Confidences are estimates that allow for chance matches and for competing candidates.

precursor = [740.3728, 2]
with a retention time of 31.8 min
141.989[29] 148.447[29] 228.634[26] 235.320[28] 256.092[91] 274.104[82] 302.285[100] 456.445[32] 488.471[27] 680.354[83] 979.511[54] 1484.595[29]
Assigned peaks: 680.354 is y6, 979.511 is y9 +ADI, 274.104 is b3 +DSA, 256.092 is b3-H2O
Suggested sequence: DSAVQADIPSVSYK 60%

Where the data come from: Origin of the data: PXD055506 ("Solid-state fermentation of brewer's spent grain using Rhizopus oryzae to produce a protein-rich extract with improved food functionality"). Species in the dataset: Hordeum vulgare and Rhizopus arrhizus. Experimental condition: treatment: solid-state fermentation with Rhizopus oryzae; material: brewer's spent grain. Proteins were digested with trypsin. Which instrument and fragmentation? Q Exactive HF and HCD.